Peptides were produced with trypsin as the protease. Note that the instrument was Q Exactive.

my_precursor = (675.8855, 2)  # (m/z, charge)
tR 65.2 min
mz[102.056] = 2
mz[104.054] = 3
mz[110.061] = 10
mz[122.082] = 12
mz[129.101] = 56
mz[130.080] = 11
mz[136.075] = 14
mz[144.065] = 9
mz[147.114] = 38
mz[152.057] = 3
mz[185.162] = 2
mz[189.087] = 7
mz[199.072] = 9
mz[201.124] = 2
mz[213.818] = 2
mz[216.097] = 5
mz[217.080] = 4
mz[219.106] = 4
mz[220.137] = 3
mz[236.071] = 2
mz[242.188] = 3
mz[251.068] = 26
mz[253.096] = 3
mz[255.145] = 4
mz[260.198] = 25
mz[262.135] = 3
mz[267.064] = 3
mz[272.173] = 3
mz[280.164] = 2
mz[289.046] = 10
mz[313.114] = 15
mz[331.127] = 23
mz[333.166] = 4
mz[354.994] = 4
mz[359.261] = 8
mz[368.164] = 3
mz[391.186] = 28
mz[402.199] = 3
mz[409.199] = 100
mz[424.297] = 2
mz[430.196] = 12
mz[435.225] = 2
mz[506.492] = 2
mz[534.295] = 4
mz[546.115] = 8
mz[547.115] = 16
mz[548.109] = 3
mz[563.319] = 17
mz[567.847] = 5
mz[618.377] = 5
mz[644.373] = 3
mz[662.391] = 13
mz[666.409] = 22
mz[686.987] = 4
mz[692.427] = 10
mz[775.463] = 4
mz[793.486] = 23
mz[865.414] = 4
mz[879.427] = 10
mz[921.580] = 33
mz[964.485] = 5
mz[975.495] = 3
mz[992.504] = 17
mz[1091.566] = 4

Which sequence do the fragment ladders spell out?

The precursor has m/z 675.8855 and charge 2+, which gives a neutral mass of 1349.756 Da.

y-ion ladder, read starting at the C-terminus, from H2O plus a proton (19.018):
y1 147.114: +128.096 = K
y2 260.198: +113.084 = L/I
y3 359.261: +99.063 = V
y? 692.427: +333.166 = a gap that could be F + W
y? 793.486: +101.059 = T
y? 921.580: +128.094 = K
Subtract the last y ion from the whole peptide (MH+): 429.18 = residues not identified by this step

Starting from a proton (1.007), the b series reads from the N-terminus:
b2 217.080: +216.073 = a gap that could be D + T, or E + S
b3 331.127: +114.047 = N
b4 430.196: +99.069 = V
b? 879.427: +449.231 = residues not identified by this step
b? 992.504: +113.077 = L/I
b? 1091.566: +99.062 = V
From the end of the b ladder to the whole peptide (MH+, less water): 241.19 = a gap that could be K + L/I

Given the precursor mass, the b ion at 879.427 and the y ion at 692.427 break bonds that are 220.08 apart: a gap that could be G + Y

From these steps alone: [216.073 Da]NVKT[220.08 Da]LVLK. L is written for L/I.

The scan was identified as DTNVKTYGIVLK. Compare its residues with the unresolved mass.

216.073 Da is DT, whose residues add up to 216.075.
220.08 Da is YG, whose residues add up to 220.085.
Total: 1349.755 Da calculated, 1349.756 Da from the precursor.

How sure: confident
Interpreted peaks:
129.10,y1-H2O
136.08,imm. Y
147.11,y1
189.09,a2
199.07,b2-H2O
217.08,b2
242.19,y2-H2O
260.20,y2
313.11,b3-H2O
331.13,b3
359.26,y3
402.20,a4
430.20,b4
435.23,int TYGI
567.85,y10²⁺
618.38,y11²⁺
692.43,y6
775.46,y7-H2O
793.49,y7
879.43,b8
921.58,y8
975.50,b9-NH3
992.50,b9
1091.57,b10